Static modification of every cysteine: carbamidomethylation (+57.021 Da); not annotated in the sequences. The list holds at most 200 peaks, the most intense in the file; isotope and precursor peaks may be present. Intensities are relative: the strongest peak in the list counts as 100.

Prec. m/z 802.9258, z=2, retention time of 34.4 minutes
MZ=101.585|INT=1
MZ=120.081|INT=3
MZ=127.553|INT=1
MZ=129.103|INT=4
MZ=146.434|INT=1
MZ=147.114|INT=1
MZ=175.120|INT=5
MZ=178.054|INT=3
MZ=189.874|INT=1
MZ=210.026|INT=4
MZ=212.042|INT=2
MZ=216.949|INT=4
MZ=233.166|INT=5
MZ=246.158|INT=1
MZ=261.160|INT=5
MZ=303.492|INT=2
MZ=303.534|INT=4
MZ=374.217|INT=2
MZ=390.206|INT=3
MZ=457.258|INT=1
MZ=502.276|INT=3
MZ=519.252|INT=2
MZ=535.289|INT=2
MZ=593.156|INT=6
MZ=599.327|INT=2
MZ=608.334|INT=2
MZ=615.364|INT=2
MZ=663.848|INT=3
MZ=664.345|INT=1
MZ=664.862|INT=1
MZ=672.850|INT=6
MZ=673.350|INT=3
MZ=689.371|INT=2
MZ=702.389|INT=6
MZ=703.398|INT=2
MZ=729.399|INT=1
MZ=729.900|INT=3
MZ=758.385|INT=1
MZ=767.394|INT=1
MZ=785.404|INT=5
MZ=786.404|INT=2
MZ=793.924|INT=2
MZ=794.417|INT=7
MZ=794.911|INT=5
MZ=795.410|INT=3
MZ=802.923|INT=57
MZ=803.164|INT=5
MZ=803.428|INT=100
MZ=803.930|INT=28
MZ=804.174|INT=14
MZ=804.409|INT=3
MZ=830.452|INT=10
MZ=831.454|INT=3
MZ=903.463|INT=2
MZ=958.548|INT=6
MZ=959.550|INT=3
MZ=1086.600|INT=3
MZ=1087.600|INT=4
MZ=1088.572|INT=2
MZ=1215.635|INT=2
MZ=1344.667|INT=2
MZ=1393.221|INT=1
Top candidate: FLEEQKQSLQQAR - 99%
Molecular formula: C69H113N21O23
Backbone bonds with an ion: 12 of 12
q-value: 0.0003
Stretches of unproven order: none
Peak annotations: 803.428: precursor^2 isotope; 802.923: precursor^2; 803.930: precursor^2 2nd isotope; 830.452: y7; 794.417: precursor-17^2; 672.850: y11^2; 958.548: y8; 702.389: y6; 233.166: a2; 261.160: b2; 175.120: y1; 1087.600: y9 isotope; 1086.600: y9; 502.276: y4; 390.206: b3; 120.081: imm(F); 959.550: y8 isotope; 673.350: y11^2 isotope; 831.454: y7 isotope; 663.848: y11-18^2; 519.252: b4; 1215.635: y10; 374.217: y3; 615.364: y5; 608.334: y10^2; 599.327: y10-18^2; 903.463: b7; 703.398: y6 isotope; 1344.667: y11; 535.289: y9-17^2; 793.924: precursor-18^2; 246.158: y2; 729.399: y12^2; 758.385: b6-17; 664.345: y11-18^2 isotope

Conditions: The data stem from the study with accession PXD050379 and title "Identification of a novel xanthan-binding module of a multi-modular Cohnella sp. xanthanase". Organism of origin: Cohnella sp. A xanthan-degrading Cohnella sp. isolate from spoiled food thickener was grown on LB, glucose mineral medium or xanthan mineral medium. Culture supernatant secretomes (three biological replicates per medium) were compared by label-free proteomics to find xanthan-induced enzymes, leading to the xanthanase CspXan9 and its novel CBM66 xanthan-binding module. Sample details: strain: 56 VKM B-36720; genome: JAZDQE000000000; material: culture supernatant (secretome); extract: in-gel tryptic digest. The peptides result from digestion with trypsin. The fragmentation method was HCD, and the measurements were made on Q Exactive HF.